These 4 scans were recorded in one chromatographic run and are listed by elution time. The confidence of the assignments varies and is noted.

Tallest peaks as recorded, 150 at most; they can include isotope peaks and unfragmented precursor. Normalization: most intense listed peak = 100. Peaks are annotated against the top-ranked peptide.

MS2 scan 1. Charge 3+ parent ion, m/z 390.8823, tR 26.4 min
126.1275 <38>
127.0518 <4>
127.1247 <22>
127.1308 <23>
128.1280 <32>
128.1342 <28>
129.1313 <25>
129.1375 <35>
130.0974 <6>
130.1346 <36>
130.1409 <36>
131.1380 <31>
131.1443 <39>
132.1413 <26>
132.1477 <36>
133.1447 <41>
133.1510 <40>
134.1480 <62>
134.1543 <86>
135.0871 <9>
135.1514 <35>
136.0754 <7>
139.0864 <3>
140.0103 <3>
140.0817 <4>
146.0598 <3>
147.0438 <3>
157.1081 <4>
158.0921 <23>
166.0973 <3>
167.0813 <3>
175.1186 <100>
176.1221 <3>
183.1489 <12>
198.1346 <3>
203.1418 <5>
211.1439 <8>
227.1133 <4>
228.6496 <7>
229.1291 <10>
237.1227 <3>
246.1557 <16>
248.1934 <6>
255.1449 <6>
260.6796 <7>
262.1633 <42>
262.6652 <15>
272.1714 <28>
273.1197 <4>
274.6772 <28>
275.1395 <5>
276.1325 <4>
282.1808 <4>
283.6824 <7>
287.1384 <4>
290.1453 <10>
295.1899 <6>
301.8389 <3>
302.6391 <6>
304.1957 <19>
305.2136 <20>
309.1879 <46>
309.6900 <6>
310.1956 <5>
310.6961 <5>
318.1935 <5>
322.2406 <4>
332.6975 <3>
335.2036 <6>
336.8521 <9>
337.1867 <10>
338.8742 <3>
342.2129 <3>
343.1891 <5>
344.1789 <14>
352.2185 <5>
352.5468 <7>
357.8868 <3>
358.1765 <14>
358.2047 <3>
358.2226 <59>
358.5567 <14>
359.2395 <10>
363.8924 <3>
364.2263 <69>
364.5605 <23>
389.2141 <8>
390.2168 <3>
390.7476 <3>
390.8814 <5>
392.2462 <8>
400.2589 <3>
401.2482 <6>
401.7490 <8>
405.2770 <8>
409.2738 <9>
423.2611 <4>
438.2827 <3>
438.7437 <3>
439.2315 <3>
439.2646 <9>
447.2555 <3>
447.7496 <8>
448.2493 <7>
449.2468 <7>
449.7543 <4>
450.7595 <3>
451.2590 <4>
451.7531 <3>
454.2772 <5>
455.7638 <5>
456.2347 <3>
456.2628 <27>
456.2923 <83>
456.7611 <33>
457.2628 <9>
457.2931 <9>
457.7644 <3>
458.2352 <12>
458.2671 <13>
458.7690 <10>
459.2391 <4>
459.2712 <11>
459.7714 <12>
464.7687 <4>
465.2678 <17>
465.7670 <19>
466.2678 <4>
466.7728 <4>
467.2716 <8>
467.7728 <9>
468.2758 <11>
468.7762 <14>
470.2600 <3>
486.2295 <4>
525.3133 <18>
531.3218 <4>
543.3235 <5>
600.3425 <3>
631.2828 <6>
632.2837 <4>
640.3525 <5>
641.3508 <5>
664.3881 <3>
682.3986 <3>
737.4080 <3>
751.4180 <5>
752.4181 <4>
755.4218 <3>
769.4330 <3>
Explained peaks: [(126.1275, "reporter ion"), (127.1247, "reporter ion"), (127.1308, "reporter ion"), (128.1280, "reporter ion"), (128.1342, "reporter ion"), (129.1313, "reporter ion"), (129.1375, "reporter ion"), (130.1346, "reporter ion"), (130.1409, "reporter ion"), (131.1380, "reporter ion"), (131.1443, "reporter ion"), (132.1413, "reporter ion"), (132.1477, "reporter ion"), (133.1447, "reporter ion"), (133.1510, "reporter ion"), (134.1480, "reporter ion"), (134.1543, "reporter ion"), (135.1514, "reporter ion"), (157.1081, "y1-H2O"), (158.0921, "y1-NH3"), (175.1186, "y1"), (176.1221, "y1 M+1"), (228.6496, "y4²⁺"), (229.1291, "y2-NH3"), (246.1557, "y2"), (274.6772, "b2²⁺"), (282.1808, "int(PLA)"), (305.2136, "cleaved tag"), (309.1879, "b3-H3PO4²⁺"), (309.6900, "b3-H3PO4²⁺ M+1"), (342.2129, "y3-NH3"), (358.1765, "b3²⁺"), (358.2226, "parent-H3PO4³⁺"), (358.5567, "parent-H3PO4³⁺ M+1"), (359.2395, "y3"), (390.8814, "parent³⁺"), (438.2827, "y4-H2O"), (439.2646, "y4-NH3"), (456.2923, "y4"), (457.2931, "y4 M+1"), (525.3133, "y5-H3PO4"), (531.3218, "b2-NH3")]
Peptide: (+304.21)-SRS(+79.97)PLAR
Reliability: secure
Modifications: a TMTpro tag on the N-terminus and phosphorylation on S3
Backbone bonds with an ion: 5 of 6
Neutral mass: 1169.625 Da

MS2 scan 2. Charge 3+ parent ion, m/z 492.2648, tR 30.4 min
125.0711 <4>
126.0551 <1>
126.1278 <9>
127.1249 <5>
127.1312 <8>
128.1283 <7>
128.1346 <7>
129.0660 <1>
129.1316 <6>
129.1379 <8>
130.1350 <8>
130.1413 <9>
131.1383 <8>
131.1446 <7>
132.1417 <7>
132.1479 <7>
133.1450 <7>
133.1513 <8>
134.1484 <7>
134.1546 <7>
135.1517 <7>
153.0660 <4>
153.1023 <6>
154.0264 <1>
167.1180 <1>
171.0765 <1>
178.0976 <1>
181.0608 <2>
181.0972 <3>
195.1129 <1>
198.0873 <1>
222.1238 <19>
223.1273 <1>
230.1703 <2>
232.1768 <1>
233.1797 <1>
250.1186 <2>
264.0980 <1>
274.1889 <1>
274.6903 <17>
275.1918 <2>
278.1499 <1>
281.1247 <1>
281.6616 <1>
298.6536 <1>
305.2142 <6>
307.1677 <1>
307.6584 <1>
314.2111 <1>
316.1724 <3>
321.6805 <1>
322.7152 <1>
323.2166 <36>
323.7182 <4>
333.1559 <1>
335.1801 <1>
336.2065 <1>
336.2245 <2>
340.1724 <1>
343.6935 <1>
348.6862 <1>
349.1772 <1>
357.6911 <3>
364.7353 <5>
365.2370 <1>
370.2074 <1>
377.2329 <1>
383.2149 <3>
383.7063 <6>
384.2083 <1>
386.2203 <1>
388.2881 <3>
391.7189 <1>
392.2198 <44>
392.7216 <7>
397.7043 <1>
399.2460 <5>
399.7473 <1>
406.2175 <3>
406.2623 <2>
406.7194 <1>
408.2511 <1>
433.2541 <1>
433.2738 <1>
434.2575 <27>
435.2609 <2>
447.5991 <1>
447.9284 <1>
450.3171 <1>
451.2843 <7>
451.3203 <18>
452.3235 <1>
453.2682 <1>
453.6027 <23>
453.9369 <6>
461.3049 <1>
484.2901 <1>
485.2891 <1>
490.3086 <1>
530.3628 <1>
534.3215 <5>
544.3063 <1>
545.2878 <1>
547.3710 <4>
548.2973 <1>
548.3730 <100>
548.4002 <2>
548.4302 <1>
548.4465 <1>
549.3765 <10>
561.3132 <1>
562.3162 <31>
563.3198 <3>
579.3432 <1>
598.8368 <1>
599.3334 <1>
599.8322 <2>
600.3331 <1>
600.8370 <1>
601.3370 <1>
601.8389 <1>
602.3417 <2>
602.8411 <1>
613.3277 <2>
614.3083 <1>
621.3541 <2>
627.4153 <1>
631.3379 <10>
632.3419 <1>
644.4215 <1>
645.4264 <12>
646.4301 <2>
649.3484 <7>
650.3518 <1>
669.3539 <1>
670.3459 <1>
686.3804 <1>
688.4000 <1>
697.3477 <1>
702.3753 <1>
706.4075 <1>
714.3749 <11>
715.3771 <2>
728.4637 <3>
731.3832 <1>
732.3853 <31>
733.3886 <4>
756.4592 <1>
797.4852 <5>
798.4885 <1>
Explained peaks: [(126.1278, "reporter ion"), (127.1249, "reporter ion"), (127.1312, "reporter ion"), (128.1283, "reporter ion"), (128.1346, "reporter ion"), (129.1316, "reporter ion"), (129.1379, "reporter ion"), (130.1350, "reporter ion"), (130.1413, "reporter ion"), (131.1383, "reporter ion"), (131.1446, "reporter ion"), (132.1417, "reporter ion"), (132.1479, "reporter ion"), (133.1450, "reporter ion"), (133.1513, "reporter ion"), (134.1484, "reporter ion"), (134.1546, "reporter ion"), (135.1517, "reporter ion"), (167.1180, "int(PP-CO)"), (195.1129, "int(PP)"), (274.6903, "y2²⁺"), (275.1918, "y2²⁺ M+1"), (305.2142, "cleaved tag"), (323.2166, "y3²⁺"), (323.7182, "y3²⁺ M+1"), (364.7353, "y4-H3PO4²⁺"), (365.2370, "y4-H3PO4²⁺ M+1"), (406.2623, "a1"), (408.2511, "y5-H3PO4²⁺"), (434.2575, "b1"), (435.2609, "b1 M+1"), (451.3203, "y1"), (452.3235, "y1 M+1"), (530.3628, "y2-H2O"), (534.3215, "a2"), (544.3063, "b2-H2O"), (545.2878, "b2-NH3"), (548.3730, "y2"), (562.3162, "b2"), (563.3198, "b2 M+1"), (621.3541, "a3"), (627.4153, "y3-H2O"), (631.3379, "b3-H2O"), (632.3419, "b3-H2O M+1"), (645.4264, "y3"), (646.4301, "y3 M+1"), (649.3484, "b3"), (650.3518, "b3 M+1"), (728.4637, "y4-H3PO4"), (732.3853, "b4-H3PO4"), (733.3886, "b4-H3PO4 M+1")]
Peptide: (+304.21)-EQST(+79.97)PPK(+304.21)
Reliability: probable
Modifications: a TMTpro tag on the N-terminus, phosphorylation on T4 and a TMTpro tag on K7
Backbone bonds with an ion: 6 of 6
Neutral mass: 1473.773 Da

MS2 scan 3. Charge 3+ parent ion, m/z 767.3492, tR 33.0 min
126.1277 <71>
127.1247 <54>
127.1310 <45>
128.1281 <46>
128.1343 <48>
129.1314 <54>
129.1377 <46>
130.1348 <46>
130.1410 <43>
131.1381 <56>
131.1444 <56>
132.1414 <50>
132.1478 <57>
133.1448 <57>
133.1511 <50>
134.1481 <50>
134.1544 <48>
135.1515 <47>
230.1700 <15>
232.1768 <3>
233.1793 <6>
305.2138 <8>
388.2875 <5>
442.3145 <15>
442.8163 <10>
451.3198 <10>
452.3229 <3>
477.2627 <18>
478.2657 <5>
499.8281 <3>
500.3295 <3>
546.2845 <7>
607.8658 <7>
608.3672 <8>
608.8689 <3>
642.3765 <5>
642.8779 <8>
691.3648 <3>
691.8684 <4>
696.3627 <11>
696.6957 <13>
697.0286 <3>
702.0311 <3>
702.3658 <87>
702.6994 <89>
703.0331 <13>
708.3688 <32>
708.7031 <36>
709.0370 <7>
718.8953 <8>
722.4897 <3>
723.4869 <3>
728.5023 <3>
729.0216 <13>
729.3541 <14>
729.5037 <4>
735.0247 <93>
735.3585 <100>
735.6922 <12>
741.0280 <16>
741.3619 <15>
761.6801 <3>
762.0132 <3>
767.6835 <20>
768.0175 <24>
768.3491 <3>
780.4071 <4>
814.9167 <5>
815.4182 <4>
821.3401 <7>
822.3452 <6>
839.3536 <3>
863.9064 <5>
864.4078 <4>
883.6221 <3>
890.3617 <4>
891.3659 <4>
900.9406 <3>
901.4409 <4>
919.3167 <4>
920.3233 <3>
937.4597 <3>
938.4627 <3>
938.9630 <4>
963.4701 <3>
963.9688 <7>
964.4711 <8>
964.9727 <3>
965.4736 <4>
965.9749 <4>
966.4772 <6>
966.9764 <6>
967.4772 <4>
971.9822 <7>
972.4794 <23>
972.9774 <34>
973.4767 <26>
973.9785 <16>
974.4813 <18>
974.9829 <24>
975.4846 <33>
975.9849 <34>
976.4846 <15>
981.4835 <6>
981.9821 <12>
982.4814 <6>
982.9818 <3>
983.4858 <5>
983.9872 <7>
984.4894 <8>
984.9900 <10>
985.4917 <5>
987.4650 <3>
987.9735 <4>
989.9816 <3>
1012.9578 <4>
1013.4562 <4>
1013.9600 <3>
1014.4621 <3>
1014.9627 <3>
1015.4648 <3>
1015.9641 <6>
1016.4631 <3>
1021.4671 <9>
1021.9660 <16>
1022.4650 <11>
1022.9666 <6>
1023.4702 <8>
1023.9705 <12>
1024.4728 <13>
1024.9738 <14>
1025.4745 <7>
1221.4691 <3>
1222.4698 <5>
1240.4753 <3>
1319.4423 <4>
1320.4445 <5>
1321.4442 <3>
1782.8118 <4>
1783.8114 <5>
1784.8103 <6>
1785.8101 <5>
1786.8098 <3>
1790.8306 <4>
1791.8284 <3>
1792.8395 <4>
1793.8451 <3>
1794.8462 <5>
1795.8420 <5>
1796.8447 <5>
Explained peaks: [(126.1277, "reporter ion"), (127.1247, "reporter ion"), (127.1310, "reporter ion"), (128.1281, "reporter ion"), (128.1343, "reporter ion"), (129.1314, "reporter ion"), (129.1377, "reporter ion"), (130.1348, "reporter ion"), (130.1410, "reporter ion"), (131.1381, "reporter ion"), (131.1444, "reporter ion"), (132.1414, "reporter ion"), (132.1478, "reporter ion"), (133.1448, "reporter ion"), (133.1511, "reporter ion"), (134.1481, "reporter ion"), (134.1544, "reporter ion"), (135.1515, "reporter ion"), (305.2138, "cleaved tag"), (442.3145, "y2²⁺"), (442.8163, "y2²⁺ M+1"), (451.3198, "y1"), (452.3229, "y1 M+1"), (477.2627, "b2"), (478.2657, "b2 M+1"), (499.8281, "y3²⁺"), (500.3295, "y3²⁺ M+1"), (546.2845, "b3-H3PO4"), (607.8658, "y5²⁺"), (608.3672, "y5²⁺ M+1"), (608.8689, "y5²⁺ M+2"), (642.3765, "y6-H3PO4²⁺"), (691.3648, "y6²⁺"), (691.8684, "y6²⁺ M+1"), (761.6801, "parent-NH3³⁺"), (762.0132, "parent-NH3³⁺ M+1"), (821.3401, "b5-H3PO4"), (822.3452, "b5-H3PO4 M+1"), (883.6221, "y2"), (919.3167, "b5"), (920.3233, "b5 M+1"), (1319.4423, "b9-H3PO4"), (1320.4445, "b9-H3PO4 M+1"), (1321.4442, "b9-H3PO4 M+2")]
Peptide: (+304.21)-GDS(+79.97)C(+57.02)DS(+79.97)SEDK(+304.21)K(+304.21)
Reliability: favoured
Lower-ranked matches: (+304.21)-GDS(+79.97)C(+57.02)DSS(+79.97)EDK(+304.21)K(+304.21) (outside chance)
The site of the modification is ambiguous.
Neutral mass: 2299.026 Da

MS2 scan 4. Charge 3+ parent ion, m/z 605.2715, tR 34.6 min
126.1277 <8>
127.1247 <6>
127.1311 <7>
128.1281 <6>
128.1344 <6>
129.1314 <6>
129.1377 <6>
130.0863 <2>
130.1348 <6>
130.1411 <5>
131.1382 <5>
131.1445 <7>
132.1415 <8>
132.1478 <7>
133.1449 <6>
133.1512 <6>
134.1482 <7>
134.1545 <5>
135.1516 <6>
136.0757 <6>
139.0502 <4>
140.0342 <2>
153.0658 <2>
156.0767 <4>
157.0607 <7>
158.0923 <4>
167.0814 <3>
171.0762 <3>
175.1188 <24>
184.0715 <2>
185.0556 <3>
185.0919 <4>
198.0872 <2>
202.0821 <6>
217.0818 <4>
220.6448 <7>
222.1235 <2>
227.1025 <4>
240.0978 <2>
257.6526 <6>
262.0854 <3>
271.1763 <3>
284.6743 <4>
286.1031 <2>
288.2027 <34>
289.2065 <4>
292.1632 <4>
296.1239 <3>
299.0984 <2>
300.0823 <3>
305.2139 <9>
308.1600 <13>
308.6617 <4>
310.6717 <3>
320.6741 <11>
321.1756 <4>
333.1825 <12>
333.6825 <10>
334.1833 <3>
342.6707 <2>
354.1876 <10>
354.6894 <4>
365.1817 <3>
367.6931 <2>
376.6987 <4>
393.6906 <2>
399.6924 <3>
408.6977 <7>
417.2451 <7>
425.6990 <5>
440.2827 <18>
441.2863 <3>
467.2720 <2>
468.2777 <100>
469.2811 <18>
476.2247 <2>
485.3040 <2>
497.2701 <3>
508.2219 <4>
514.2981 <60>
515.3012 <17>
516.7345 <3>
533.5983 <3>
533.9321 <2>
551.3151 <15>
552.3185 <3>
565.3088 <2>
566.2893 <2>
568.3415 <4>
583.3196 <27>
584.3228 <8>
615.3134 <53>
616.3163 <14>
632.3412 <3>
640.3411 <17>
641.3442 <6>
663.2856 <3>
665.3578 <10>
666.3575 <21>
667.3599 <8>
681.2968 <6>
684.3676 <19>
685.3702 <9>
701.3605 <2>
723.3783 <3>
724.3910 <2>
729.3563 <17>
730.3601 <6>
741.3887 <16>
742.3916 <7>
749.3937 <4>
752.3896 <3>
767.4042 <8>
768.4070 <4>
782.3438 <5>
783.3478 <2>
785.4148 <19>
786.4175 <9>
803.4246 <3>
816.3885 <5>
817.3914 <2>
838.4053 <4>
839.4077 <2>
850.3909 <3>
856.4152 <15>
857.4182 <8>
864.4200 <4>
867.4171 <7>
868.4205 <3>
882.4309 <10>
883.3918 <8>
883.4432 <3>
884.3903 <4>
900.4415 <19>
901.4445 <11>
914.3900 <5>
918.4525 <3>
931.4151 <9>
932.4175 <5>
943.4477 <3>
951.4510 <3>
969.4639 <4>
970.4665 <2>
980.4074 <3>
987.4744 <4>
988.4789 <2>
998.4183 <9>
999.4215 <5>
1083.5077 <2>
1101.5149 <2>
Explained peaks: [(126.1277, "reporter ion"), (127.1247, "reporter ion"), (127.1311, "reporter ion"), (128.1281, "reporter ion"), (128.1344, "reporter ion"), (129.1314, "reporter ion"), (129.1377, "reporter ion"), (130.1348, "reporter ion"), (130.1411, "reporter ion"), (131.1382, "reporter ion"), (131.1445, "reporter ion"), (132.1415, "reporter ion"), (132.1478, "reporter ion"), (133.1449, "reporter ion"), (133.1512, "reporter ion"), (134.1482, "reporter ion"), (134.1545, "reporter ion"), (135.1516, "reporter ion"), (136.0757, "Y immonium"), (158.0923, "y1-NH3"), (175.1188, "y1"), (184.0715, "int(NS-H2O)"), (202.0821, "int(NS)"), (217.0818, "int(DT)"), (227.1025, "int(PE)"), (257.6526, "y4²⁺"), (262.0854, "int(M(+15.99)N)"), (271.1763, "y2-NH3"), (288.2027, "y2"), (289.2065, "y2 M+1"), (292.1632, "y5-H3PO4²⁺"), (305.2139, "cleaved tag"), (417.2451, "y3"), (440.2827, "a1"), (441.2863, "a1 M+1"), (468.2777, "b1"), (469.2811, "b1 M+1"), (497.2701, "y4-NH3"), (514.2981, "y4"), (515.3012, "y4 M+1"), (551.3151, "b2-CH4SO"), (552.3185, "b2-CH4SO M+1"), (583.3196, "y5-H3PO4"), (584.3228, "y5-H3PO4 M+1"), (615.3134, "b2"), (616.3163, "b2 M+1"), (663.2856, "y5-H2O"), (665.3578, "b3-CH4SO"), (681.2968, "y5"), (684.3676, "y6-H3PO4"), (685.3702, "y6-H3PO4 M+1"), (701.3605, "a3"), (729.3563, "b3"), (730.3601, "b3 M+1"), (752.3896, "b4-CH4SO"), (782.3438, "y6"), (783.3478, "y6 M+1"), (785.4148, "y7-H3PO4"), (786.4175, "y7-H3PO4 M+1"), (816.3885, "b4"), (817.3914, "b4 M+1"), (867.4171, "b5-CH4SO"), (868.4205, "b5-CH4SO M+1"), (883.3918, "y7"), (884.3903, "y7 M+1"), (900.4415, "y8-H3PO4"), (901.4445, "y8-H3PO4 M+1"), (914.3900, "b5-NH3"), (931.4151, "b5"), (932.4175, "b5 M+1"), (980.4074, "y8-H2O"), (987.4744, "y9-H3PO4"), (988.4789, "y9-H3PO4 M+1"), (998.4183, "y8"), (999.4215, "y8 M+1"), (1101.5149, "y10-H3PO4")]
Peptide: (+304.21)-YM(+15.99)NSDTTS(+79.97)PELR
Reliability: secure
Modifications: a TMTpro tag on the N-terminus, oxidation on M2 and phosphorylation on S8
Backbone bonds with an ion: 11 of 11
Neutral mass: 1812.793 Da

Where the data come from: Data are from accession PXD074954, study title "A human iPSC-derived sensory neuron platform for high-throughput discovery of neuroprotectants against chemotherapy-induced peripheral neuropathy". The specimen is from Homo sapiens. The digest was prepared with trypsin. Setup: Orbitrap Ascend, HCD.